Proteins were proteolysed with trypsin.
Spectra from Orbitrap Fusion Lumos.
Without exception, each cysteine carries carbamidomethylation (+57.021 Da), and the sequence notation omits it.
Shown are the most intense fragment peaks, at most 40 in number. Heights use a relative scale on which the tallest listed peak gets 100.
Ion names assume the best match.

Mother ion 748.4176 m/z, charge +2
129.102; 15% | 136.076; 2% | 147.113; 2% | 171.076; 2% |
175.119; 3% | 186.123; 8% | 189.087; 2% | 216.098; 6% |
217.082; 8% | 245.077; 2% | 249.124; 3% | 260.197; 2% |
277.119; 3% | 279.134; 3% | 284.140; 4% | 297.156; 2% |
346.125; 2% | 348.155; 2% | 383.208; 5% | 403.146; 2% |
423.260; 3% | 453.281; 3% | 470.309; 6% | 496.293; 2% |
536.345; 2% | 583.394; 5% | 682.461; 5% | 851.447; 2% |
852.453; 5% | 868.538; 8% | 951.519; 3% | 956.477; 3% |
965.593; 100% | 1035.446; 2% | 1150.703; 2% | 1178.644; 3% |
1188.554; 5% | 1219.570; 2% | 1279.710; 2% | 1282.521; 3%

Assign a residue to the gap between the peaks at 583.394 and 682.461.
The gap is 99.067, which matches valine (V), residue mass 99.068.

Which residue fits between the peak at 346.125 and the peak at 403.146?
Gap 57.021: glycine (G), residue mass 57.021.

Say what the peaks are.
175.119: y1
470.309: y4
583.394: y5
682.461: y6
868.538: y7
965.593: y8
1150.703: y10
217.082: b2
346.125: b3
403.146: b4
453.281: y4-NH3
189.087: a2
186.123: int. GK
245.077: int. DE
284.140: int. PW
383.208: int. PWV
496.293: int. PWVL

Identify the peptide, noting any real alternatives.
TDEGKPWVLPVVR - high

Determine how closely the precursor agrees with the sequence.
Theoretical m/z = 748.4170, thus error = +0.8 ppm.